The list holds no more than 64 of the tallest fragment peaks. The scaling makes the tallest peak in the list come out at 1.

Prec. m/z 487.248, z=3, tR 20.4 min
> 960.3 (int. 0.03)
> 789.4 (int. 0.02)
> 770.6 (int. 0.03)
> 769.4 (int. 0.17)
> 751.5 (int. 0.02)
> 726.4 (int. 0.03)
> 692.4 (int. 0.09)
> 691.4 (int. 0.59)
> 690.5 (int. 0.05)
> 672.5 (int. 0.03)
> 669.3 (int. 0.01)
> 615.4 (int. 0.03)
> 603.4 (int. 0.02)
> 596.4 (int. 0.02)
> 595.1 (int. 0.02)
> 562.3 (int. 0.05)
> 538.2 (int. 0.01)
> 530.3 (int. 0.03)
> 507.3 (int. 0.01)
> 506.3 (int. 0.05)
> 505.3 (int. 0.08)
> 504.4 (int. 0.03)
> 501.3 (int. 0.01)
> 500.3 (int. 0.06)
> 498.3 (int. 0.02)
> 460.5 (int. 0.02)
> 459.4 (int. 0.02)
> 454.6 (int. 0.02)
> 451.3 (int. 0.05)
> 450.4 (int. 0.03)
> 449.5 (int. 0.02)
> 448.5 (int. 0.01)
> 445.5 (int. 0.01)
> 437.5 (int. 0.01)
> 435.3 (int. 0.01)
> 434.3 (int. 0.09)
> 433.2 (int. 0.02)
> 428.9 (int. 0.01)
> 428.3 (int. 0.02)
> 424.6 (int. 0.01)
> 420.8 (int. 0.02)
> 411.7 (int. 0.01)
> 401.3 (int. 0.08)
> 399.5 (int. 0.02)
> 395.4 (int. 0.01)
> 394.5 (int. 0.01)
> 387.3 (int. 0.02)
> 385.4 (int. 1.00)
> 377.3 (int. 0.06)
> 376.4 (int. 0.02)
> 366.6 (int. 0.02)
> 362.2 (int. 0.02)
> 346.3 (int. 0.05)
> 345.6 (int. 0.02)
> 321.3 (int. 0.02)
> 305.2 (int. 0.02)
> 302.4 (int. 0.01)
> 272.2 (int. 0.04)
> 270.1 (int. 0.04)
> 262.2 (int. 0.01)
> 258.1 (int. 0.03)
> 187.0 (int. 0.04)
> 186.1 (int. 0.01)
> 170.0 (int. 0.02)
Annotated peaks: 272.2 y2 +PR, 401.3 y3 +E, 500.3 y4 +V, 615.4 y5 +D, 672.5 y6 +G, 769.4 y7 +P, 385.4 y7²⁺, 434.3 b1 +(itraq8)-E, 505.3 b2 +A, 562.3 b3 +G, 691.4 b4 +E, 530.3 b8²⁺, 435.3 b1+i, 501.3 y4+i, 692.4 b4+i, 770.6 y7+i
Call: (itraq8)-EAGEPGDVEPR
Assignment confidence: 99%
PTMs: an iTRAQ 8-plex tag on the N-terminus; Share of listed intensity explained: 69%; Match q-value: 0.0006; Neutral mass: 1458.722 Da

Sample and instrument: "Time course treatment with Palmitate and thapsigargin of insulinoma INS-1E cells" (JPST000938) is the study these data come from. Species: Rattus rattus. Experimental condition: material: INS-1E insulinoma cells; strain: INS-1E. enzyme=trypsin. Peptides were fragmented with CID and the spectra were recorded on LTQ Orbitrap Velos. Fragment tolerance: 0.5 m/z.